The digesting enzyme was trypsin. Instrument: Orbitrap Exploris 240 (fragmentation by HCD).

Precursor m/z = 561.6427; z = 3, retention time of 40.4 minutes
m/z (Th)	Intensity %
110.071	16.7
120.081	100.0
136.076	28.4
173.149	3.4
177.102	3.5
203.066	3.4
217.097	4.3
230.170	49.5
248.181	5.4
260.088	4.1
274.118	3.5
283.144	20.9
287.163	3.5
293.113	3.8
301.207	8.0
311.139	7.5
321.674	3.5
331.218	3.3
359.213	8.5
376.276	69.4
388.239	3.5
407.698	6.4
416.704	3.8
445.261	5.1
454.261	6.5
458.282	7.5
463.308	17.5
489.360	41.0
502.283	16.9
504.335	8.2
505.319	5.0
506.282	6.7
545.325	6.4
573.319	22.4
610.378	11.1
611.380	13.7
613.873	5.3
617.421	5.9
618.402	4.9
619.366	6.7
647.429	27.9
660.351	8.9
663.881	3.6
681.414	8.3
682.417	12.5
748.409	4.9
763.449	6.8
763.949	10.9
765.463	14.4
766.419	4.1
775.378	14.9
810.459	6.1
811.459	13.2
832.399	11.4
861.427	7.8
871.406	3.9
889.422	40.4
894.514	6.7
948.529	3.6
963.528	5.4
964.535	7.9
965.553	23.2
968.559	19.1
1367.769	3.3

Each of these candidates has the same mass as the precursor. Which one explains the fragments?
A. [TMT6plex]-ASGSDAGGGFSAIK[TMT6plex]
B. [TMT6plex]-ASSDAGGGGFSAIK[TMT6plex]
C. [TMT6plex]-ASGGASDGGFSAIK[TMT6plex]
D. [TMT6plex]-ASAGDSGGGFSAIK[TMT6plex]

C, namely [TMT6plex]-ASGGASDGGFSAIK[TMT6plex]. b and y ions matched in the spectrum: 10 for A, 9 for B, 12 for C and 9 for D.

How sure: 99%
Ion assignments:
y1	376.276
y2	489.360
y4	647.429
b1	301.207
b2	388.239
b3	445.261
b4	502.283
b5	573.319
b6	660.351
b7	775.378
b8	832.399
b9	889.422
b9-H2O	871.406
a5	545.325
a9	861.427
internal SD	203.066
internal SDG	260.088
immonium F	120.081
whole tag	230.170